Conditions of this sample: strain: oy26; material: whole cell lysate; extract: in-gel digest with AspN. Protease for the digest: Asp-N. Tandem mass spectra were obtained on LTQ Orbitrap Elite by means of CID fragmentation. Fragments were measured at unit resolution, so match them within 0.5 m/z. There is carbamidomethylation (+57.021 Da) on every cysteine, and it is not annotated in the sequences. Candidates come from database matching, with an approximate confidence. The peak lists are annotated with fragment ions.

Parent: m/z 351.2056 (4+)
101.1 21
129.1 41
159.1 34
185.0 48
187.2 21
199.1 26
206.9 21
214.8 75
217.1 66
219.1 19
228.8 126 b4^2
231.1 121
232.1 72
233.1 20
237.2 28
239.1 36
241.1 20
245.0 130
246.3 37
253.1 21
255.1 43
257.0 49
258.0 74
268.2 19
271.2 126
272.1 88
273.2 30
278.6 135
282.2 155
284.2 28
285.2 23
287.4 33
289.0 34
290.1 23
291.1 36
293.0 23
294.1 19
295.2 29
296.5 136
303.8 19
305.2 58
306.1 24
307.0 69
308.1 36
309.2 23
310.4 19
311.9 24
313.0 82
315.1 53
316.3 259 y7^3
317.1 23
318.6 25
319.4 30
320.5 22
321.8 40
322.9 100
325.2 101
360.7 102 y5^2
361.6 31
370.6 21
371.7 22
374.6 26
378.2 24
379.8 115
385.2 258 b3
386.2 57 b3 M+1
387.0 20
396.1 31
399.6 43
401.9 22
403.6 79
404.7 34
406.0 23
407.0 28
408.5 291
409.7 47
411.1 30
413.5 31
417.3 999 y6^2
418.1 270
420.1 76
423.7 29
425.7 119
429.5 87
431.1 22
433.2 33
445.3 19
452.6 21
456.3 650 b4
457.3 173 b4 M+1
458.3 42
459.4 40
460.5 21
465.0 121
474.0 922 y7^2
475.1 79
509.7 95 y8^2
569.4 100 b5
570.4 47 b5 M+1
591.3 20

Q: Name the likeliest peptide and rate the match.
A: DRLALIEKRCK
Probability correct: 99%
Lower-ranked matches: none in contention